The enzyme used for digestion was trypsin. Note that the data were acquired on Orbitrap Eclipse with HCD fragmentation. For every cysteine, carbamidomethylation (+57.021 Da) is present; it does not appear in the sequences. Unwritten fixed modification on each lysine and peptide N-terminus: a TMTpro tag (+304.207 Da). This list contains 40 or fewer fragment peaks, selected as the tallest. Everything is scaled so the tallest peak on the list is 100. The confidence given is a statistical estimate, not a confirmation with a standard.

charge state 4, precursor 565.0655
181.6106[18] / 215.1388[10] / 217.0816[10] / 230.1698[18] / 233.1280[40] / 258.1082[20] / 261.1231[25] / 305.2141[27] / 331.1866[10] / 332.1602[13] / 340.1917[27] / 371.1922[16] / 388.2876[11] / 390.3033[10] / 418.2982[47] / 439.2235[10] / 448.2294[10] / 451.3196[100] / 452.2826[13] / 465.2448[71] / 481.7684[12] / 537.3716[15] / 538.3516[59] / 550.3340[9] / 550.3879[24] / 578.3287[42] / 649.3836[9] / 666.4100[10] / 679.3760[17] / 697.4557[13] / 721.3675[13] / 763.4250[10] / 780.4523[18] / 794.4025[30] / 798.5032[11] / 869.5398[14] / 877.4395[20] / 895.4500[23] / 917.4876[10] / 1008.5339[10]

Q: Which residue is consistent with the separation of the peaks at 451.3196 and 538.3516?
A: A residue mass of 87.0320, that of serine (S), matches the observed gap of 87.0320.

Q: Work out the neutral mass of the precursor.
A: That works out to 2256.233 Da: (m/z − 1.00728) × 4.

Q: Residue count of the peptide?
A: 14 residues.

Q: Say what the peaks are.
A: y1 = 451.3196, y2 = 538.3516, y3 = 666.4100, y4 = 780.4523, b1 = 465.2448, b2 = 578.3287, b3 = 679.3760, b4 = 794.4025, b5 = 895.4500, b6 = 1008.5339, y3-17 = 649.3836, y4-17 = 763.4250, b5-18 = 877.4395, a2 = 550.3340, internal IT = 215.1388, internal TD = 217.0816, internal QE = 258.1082, internal LQE = 371.1922, intact tag = 305.2141

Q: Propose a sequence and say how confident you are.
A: CITDTLQELVNQSK - 0.99

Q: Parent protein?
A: Nuclear pore complex protein Nup155 (NUP155, O75694), residues 974 to 987.

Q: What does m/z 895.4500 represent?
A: The peak at m/z 895.4500 is assigned to b5, which represents the first 5 residues (CITDT), charge 1+.